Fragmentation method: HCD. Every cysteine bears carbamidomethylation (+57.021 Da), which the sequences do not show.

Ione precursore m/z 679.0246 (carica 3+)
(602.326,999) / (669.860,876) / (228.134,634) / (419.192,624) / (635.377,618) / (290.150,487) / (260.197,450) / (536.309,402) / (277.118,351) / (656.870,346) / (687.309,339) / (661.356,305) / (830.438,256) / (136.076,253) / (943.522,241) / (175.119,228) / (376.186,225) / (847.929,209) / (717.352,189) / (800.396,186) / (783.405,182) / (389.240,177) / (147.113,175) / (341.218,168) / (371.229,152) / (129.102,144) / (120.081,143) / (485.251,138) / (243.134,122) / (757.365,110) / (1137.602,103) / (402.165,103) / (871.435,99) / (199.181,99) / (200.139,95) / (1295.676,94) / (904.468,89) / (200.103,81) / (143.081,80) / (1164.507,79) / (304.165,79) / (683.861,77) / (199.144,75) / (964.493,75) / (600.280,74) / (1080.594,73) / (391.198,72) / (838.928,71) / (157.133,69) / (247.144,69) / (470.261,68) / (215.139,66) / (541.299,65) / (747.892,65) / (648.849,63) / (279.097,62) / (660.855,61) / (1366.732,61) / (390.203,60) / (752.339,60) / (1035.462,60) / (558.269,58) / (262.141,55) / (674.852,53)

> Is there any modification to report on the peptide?
Yes, the peptide carries carbamylation on the N-terminus.

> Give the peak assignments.
175.119 y1
200.139 a2
228.134 b2
341.218 b3
470.261 b4
541.299 b5
602.326 y6
674.852 y14-H2O 2+
683.861 y14 2+
717.352 y7
747.892 y15 2+
783.405 y16 2+
830.438 y8
838.928 y17-H2O 2+
847.929 y17 2+
904.468 y18 2+
943.522 y9
1137.602 y11
1295.676 y13

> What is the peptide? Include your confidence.
(carb)-ALLEAQAGTGHIIDPATSAR, 0.99

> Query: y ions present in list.
y1, y6, y7, y8, y9, y11, y13, y14, y15, y16, y17 and y18.

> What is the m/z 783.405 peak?
The signal at m/z 783.405 corresponds to y16 2+, namely the last 16 residues (AQAGTGHIIDPATSAR), charge 2+.

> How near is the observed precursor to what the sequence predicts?
The mass error is +1.3 ppm, as the calculated m/z is 679.0237.